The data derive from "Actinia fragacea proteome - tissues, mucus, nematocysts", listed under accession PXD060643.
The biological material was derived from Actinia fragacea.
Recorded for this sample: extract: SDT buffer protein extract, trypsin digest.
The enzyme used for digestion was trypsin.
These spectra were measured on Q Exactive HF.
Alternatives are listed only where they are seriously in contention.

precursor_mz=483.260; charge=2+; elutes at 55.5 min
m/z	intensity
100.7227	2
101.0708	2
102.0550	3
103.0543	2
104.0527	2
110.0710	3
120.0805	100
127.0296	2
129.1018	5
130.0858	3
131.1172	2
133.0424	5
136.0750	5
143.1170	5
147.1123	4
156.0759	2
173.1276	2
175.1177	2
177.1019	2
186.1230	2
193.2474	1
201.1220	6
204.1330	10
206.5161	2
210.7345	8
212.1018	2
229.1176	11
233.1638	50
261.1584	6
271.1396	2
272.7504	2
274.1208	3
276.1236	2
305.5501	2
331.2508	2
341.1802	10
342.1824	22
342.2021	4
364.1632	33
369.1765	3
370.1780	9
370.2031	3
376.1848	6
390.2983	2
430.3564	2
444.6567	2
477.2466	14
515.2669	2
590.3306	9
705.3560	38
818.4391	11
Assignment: FLDLLC(cam)GK
Estimated probability: 0.99
Could also be: -
Elemental formula: C44H72N10O12S
Theoretical neutral mass: 964.5052 Da
Matched intensity: 73%
Backbone bonds with an ion: 7 of 7
Neutral mass: 964.505 Da
Matched peaks:
120.0805,imm(F)
129.1018,y1-H2O
130.0858,y1-NH3
133.0424,imm(C(cam))
147.1123,y1
186.1230,y2-H2O
201.1220,int. LD-CO
204.1330,y2
229.1176,int. LD
233.1638,a2
261.1584,b2
274.1208,int. LC(cam)
342.2021,int. LDL
364.1632,y3
376.1848,b3
477.2466,y4
590.3306,y5
705.3560,y6
818.4391,y7